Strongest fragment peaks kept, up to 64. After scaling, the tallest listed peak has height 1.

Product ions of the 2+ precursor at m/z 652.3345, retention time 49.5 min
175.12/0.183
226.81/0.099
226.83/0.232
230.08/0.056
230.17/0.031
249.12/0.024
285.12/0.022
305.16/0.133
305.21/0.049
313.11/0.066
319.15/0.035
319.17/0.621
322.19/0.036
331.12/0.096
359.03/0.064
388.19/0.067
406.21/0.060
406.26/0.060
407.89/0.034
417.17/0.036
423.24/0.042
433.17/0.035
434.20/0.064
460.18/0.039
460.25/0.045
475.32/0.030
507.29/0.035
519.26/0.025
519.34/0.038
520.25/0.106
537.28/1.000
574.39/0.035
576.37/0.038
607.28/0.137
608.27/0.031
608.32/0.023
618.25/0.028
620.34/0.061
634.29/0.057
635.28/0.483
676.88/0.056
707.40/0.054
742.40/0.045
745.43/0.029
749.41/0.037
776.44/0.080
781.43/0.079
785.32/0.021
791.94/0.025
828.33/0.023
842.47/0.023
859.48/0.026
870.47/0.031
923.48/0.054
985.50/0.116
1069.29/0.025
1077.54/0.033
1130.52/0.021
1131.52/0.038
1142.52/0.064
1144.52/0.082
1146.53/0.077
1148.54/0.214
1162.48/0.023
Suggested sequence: [+304.2071]-TLGMYN[+0.9840]SGR 99%
Formula: C49[13C]7H91N13[15N]2O18S | Theoretical neutral mass: 1302.6563 Da | Cleavages seen: 7 of 8 | Stretches of unproven order: S7-G8
Peak assignments:
* 175.12 = y_1
* 319.17 = y_3
* 434.20 = y_4
* 785.32 = y_7
* 406.26 = b_1
* 519.34 = b_2
* 576.37 = b_3
* 707.40 = b_4
* 870.47 = b_5
* 985.50 = b_6
* 417.17 = y_4-NH3
* 842.47 = a_5
* 305.21 = tag ion

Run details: Digested with trypsin. Analysis was carried out on Orbitrap Fusion Lumos.